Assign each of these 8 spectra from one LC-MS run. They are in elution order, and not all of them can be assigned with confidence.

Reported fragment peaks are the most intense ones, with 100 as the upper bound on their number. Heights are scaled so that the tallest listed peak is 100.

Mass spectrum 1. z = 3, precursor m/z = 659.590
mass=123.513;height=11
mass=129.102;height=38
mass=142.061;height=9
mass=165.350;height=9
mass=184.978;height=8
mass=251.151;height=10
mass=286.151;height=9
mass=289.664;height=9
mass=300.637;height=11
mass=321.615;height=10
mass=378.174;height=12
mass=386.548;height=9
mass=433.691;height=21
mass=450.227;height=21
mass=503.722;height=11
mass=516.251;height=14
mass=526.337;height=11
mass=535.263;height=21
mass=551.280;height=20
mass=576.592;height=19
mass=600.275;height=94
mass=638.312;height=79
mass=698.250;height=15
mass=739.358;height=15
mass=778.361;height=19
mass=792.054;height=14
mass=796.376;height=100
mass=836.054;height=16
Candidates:
* S(+79.97)RTGSESS(+79.97)QTGTSTTSSR 20%
* SRTGS(+79.97)ESS(+79.97)QTGTSTTSSR 15%
* S(+79.97)RTGSES(+79.97)SQTGTSTTSSR 15%
* SRT(+79.97)GSESS(+79.97)QTGTSTTSSR 10%
* something else 40%
Marked peaks (top candidate):
300.637  b6-H3PO4++
450.227  y4+
551.280  y5+
600.275  b6-H3PO4+
638.312  y6+
698.250  b6+
739.358  y7+
778.361  y8-H2O+
796.376  y8+

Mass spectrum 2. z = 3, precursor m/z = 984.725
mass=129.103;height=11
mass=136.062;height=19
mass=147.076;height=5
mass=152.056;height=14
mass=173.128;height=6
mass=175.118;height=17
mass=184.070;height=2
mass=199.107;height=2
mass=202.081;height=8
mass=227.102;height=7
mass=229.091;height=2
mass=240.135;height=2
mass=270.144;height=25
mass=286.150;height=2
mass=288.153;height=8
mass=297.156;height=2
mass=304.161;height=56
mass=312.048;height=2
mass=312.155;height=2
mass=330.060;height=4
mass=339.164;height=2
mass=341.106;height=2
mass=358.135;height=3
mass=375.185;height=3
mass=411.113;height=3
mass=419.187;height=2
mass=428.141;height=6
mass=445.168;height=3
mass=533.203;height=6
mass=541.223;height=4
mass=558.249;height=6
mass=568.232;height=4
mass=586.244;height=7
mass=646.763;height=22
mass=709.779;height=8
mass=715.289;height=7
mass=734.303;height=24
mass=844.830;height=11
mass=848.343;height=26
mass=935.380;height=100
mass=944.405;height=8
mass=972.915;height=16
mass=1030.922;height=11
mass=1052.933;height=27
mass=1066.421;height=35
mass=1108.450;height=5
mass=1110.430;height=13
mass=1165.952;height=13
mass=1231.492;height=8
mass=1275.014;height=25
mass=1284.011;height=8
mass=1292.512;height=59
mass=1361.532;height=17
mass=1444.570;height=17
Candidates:
* SSLSNNEC(+57.02)GSLDKTS(+79.97)PEMSNSNNDER 95%
Marked peaks:
147.076  a2+
175.118  y1+
184.070  internal-SN-H2O
199.107  internal-PE-CO
202.081  internal-SN
227.102  internal-PE
229.091  internal-NN
270.144  b3-H2O+
286.150  y2-H2O+
288.153  b3+
304.161  y2+
358.135  internal-NNE
375.185  b4+
419.187  y3+
445.168  internal-SNNE
586.244  b6-NH3+
646.763  y11++
715.289  b7-NH3+
734.303  y6+
844.830  y14++
848.343  y7+
935.380  y8+
1030.922  y18++
1066.421  y9+
1284.011  y23-H3PO4++
1292.512  y11+
1361.532  y12-H3PO4+

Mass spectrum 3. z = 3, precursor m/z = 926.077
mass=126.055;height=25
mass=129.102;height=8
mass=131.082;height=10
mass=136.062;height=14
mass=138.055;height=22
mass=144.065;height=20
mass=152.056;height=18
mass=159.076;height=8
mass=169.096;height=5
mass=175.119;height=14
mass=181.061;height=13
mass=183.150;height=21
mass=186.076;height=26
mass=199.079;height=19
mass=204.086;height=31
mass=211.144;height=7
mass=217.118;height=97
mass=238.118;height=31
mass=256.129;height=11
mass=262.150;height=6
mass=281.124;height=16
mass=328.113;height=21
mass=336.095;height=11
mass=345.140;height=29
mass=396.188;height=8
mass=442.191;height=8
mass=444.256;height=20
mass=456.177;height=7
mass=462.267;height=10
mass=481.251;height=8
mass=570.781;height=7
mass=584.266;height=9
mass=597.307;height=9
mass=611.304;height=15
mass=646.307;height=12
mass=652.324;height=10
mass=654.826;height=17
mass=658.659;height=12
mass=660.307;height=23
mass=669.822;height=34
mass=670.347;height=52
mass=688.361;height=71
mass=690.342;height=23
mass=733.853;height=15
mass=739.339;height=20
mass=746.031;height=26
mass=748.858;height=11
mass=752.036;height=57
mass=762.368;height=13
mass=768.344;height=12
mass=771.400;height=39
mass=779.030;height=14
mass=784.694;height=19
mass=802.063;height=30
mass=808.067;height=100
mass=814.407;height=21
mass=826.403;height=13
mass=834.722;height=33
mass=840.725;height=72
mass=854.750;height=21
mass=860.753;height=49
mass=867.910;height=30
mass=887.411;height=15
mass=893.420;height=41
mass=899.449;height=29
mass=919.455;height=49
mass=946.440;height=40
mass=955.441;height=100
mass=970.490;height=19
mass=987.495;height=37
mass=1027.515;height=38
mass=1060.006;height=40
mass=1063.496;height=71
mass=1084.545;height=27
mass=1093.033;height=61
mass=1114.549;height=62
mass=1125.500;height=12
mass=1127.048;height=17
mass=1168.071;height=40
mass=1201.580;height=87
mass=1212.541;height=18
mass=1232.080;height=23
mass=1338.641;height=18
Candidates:
* SAPAS(+79.97)PNHAGVLSAHSSGAQT(+79.97)PESLSR 95%
Marked peaks:
131.082  a2+
159.076  b2+
175.119  y1+
238.118  b3-H2O+
256.129  b3+
262.150  y2+
336.095  internal-PAS(+79.97)
396.188  b5-H3PO4+
444.256  y4-H2O+
462.267  y4+
669.822  y13-H3PO4++
670.347  y6-H2O+
688.361  y6+
690.342  b15-H3PO4++
733.853  b16-H3PO4++
739.339  b15++
748.858  y15-H3PO4++
771.400  y7-H3PO4+
893.420  precursor-H3PO4+++
899.449  y8-H3PO4+
970.490  y9-H3PO4+
987.495  y20-H3PO4++
1027.515  y10-H3PO4+
1084.545  b12-H3PO4+
1093.033  y22-H3PO4++
1114.549  y11-H3PO4+
1125.500  y10+
1201.580  y12-H3PO4+
1338.641  y13-H3PO4+

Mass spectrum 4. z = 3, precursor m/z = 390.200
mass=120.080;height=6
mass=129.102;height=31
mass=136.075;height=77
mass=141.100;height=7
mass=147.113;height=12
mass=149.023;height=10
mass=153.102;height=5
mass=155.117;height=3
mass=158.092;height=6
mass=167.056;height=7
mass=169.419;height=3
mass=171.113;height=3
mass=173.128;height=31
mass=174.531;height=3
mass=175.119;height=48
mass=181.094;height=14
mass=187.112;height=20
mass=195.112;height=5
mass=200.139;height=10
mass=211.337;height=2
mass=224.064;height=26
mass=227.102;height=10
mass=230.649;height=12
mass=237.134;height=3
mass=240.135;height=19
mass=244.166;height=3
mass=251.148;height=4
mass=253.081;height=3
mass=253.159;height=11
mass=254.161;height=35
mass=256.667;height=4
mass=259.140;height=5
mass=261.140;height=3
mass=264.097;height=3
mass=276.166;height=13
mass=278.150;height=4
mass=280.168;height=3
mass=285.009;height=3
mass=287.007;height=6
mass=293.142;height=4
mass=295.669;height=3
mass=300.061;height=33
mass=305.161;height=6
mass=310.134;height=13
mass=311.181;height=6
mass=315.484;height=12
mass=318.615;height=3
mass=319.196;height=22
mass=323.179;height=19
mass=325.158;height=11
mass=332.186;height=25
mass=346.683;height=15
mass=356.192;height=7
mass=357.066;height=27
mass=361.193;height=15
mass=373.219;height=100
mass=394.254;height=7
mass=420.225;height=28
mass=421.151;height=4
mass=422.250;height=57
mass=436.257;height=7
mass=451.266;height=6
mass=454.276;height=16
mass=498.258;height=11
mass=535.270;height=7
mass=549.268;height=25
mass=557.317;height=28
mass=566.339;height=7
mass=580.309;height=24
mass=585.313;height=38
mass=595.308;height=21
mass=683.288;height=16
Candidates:
* RPS(+79.97)VYLPTR 99%
Marked peaks:
136.075  imm Y
158.092  y1-NH3+
175.119  y1+
187.112  y3++
237.134  b2-NH3+
254.161  b2+
259.140  y2-NH3+
276.166  y2+
323.179  b3-H3PO4+
356.192  y3-NH3+
373.219  y3+
422.250  b4-H3PO4+
585.313  b5-H3PO4+
683.288  b5+

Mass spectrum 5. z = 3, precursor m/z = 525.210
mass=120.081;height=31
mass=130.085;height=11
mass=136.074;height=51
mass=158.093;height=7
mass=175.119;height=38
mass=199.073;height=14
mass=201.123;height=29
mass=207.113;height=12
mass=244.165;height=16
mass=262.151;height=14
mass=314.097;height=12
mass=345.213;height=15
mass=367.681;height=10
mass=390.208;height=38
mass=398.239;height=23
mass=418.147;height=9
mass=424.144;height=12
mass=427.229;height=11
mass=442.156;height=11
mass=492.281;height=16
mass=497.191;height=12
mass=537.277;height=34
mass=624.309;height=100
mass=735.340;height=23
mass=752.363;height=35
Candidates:
* S(+79.97)SSESYTQSFQSR 25%
* SS(+79.97)SESYTQSFQSR 25%
* SSSES(+79.97)YTQSFQSR 20%
* SSS(+79.97)ESYTQSFQSR 20%
Marked peaks (top candidate):
120.081  imm F
136.074  imm Y
158.093  y1-NH3+
175.119  y1+
262.151  y2+
367.681  y6-H2O++
390.208  y3+
537.277  y4+
624.309  y5+
735.340  y6-NH3+
752.363  y6+

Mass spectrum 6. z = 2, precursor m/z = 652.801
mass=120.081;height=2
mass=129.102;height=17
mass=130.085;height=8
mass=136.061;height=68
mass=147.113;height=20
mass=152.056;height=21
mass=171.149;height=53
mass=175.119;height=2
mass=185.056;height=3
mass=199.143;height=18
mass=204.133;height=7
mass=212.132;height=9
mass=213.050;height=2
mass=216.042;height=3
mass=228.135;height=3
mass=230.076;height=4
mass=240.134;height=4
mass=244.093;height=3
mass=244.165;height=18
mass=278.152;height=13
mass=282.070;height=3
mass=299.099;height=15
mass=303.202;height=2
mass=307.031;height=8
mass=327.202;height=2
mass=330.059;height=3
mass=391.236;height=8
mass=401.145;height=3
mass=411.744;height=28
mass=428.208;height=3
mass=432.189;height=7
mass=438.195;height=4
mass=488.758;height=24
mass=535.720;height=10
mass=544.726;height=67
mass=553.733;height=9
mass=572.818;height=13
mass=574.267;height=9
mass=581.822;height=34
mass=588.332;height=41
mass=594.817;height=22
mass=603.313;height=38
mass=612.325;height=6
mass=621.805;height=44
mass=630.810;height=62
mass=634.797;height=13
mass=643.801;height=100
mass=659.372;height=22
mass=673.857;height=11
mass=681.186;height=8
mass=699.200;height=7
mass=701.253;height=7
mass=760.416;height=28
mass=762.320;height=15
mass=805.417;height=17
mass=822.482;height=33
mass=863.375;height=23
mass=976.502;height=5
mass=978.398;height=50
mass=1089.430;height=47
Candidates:
* VVQDTY(+79.97)QIMK 99%
Marked peaks:
129.102  y1-H2O+
130.085  y1-NH3+
147.113  y1+
171.149  a2+
199.143  b2+
216.042  imm Y(ph)
278.152  y2+
327.202  b3+
391.236  y3+
432.189  y6++
544.726  y8-H2O++
553.733  y8++
643.801  precursor-H2O++
762.320  y5+
863.375  y6+
978.398  y7+
1089.430  y8-NH3+

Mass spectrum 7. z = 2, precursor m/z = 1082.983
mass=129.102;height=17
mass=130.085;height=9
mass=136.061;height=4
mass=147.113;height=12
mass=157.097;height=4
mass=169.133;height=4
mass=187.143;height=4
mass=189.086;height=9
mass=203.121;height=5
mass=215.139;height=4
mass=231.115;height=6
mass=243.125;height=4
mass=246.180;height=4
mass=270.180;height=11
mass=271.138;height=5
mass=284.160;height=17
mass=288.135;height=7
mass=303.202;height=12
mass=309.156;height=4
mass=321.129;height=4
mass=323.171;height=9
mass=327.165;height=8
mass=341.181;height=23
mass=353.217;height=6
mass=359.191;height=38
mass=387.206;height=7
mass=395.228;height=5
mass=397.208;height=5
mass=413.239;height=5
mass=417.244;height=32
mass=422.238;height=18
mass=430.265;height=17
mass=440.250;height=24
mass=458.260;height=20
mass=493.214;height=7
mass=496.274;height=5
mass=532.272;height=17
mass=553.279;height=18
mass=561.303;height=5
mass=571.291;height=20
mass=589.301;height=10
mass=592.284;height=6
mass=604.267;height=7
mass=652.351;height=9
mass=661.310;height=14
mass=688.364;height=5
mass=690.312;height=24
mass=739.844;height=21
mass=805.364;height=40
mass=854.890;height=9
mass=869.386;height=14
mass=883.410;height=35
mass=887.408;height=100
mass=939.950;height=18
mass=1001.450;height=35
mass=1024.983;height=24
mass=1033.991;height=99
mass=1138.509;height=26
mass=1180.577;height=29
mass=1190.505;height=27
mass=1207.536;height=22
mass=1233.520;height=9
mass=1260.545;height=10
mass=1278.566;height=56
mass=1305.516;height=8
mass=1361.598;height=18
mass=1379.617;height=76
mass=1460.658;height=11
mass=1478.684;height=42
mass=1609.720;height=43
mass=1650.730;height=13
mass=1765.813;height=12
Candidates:
* STIGVMVTAS(+79.97)HNPEEDNGVK 98%
Marked peaks:
129.102  y1-H2O+
130.085  y1-NH3+
147.113  y1+
157.097  internal-GV
187.143  internal-TI-CO
189.086  b2+
203.121  internal-VM-CO
215.139  internal-TI
231.115  internal-VM
246.180  y2+
270.180  internal-IGV
271.138  internal-NGV
284.160  b3-H2O+
288.135  internal-GVM
303.202  y3+
341.181  b4-H2O+
359.191  b4+
387.206  internal-GVMV
417.244  y4+
430.265  a5+
440.250  b5-H2O+
458.260  b5+
532.272  y5+
561.303  a6+
571.291  b6-H2O+
589.301  b6+
604.267  y11-H3PO4++
661.310  y6+
688.364  b7+
690.312  y13-H3PO4++
739.844  y14-H3PO4++
805.364  y15-H3PO4++
883.410  y17-H3PO4++
887.408  y8+
939.950  y18-H3PO4++
1001.450  y9+
1033.991  precursor-H3PO4++
1138.509  y10+
1180.577  b12-H3PO4+
1207.536  y11-H3PO4+
1260.545  b12-H2O+
1305.516  y11+
1379.617  y13-H3PO4+
1478.684  y14-H3PO4+
1609.720  y15-H3PO4+
1650.730  b16-H3PO4+
1765.813  y17-H3PO4+

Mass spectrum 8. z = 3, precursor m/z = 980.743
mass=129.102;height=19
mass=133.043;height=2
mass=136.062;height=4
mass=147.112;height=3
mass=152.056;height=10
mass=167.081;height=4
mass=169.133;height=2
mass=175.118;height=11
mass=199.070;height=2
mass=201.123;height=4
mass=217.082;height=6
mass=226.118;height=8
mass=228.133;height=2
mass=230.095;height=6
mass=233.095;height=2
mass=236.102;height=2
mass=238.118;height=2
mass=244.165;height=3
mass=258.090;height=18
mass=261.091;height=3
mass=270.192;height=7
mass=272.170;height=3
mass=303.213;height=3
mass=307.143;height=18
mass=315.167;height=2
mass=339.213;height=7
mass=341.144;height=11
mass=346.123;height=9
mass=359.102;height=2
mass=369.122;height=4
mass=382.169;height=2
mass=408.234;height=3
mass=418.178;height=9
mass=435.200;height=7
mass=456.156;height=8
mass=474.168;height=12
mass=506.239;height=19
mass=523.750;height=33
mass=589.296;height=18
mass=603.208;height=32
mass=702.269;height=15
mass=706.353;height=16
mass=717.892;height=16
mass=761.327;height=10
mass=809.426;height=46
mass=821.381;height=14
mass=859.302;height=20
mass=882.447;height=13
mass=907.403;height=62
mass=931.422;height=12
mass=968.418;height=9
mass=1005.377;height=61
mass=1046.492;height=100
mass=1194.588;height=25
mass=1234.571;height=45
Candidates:
* RIS(+79.97)SS(+79.97)SVQPC(+57.02)SEEVSTPQDSLAQC(+57.02)K 20%
* RIS(+79.97)S(+79.97)SSVQPC(+57.02)SEEVSTPQDSLAQC(+57.02)K 20%
* RIS(+79.97)SSS(+79.97)VQPC(+57.02)SEEVSTPQDSLAQC(+57.02)K 20%
* RISS(+79.97)S(+79.97)SVQPC(+57.02)SEEVSTPQDSLAQC(+57.02)K 10%
* something else 30%
Marked peaks (top candidate):
129.102  y1-H2O+
133.043  imm C(cam)
147.112  y1+
199.070  internal-SE-H2O
201.123  internal-SL
217.082  internal-SE
226.118  internal-QP
228.133  internal-VQ
230.095  internal-PC(+57.02)-CO
258.090  internal-PC(+57.02)
270.192  b2+
307.143  y2+
315.167  internal-SVQ
339.213  b3-H3PO4+
341.144  internal-PQD
346.123  internal-SEE
418.178  y3-NH3+
435.200  y3+
506.239  y4+
523.750  y9++
603.208  internal-PC(+57.02)SEE
706.353  y6+
821.381  y7+
859.302  b7-H2O+
907.403  b8-H3PO4+
931.422  y8-H2O+
968.418  y17++
1005.377  b8+
1046.492  y9+
1234.571  y11+

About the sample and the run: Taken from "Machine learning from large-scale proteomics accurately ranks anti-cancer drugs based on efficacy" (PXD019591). The sample was sourced from Homo sapiens. Recorded for this sample: material: cancer cell line. Proteins were cut into peptides with trypsin. Measured on Q Exactive Plus.